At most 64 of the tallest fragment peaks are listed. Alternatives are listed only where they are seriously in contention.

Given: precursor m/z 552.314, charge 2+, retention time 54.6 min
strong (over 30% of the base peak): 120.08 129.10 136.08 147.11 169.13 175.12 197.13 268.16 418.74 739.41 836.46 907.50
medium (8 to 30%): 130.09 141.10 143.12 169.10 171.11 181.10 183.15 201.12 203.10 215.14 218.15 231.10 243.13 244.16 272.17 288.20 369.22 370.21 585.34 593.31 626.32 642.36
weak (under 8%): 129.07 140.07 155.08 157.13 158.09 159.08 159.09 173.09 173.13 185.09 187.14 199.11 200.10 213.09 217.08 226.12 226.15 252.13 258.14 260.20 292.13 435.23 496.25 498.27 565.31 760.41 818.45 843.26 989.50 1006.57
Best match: PVAPPGPPFPK [99%]
Modified residues: none
Formula: C55H82N12O12
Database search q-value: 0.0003
From protein: Titin (Ttn, A2ASS6)
Residues: 18207-18217
Taxon: Mus musculus
Observed mass: 1102.613 Da
Residues whose order the peaks leave open: P7-F9
Fragment matches:
imm. F: 120.08
y(1)-H2O: 129.10
y(1)-NH3: 130.09
int(AP-CO): 141.10
int(VA-CO): 143.12
y(1): 147.11
int(PG): 155.08
int(AP): 169.10
a(2): 169.13
int(VA): 171.11
b(2): 197.13
y(2)-H2O: 226.15
y(2): 244.16
int(PPG): 252.13
b(3): 268.16
y(7)++: 370.21
y(8)++: 418.74
int(PGPPF): 496.25
y(5): 585.34
int(PPGPPF): 593.31
y(6): 642.36
y(7): 739.41
y(8): 836.46
y(9): 907.50
y(10): 1006.57

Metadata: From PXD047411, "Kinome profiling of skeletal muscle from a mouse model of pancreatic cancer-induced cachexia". The specimen is from Mus musculus. The peptides result from digestion with trypsin. The instrument was Q Exactive HF, and the fragmentation method was HCD.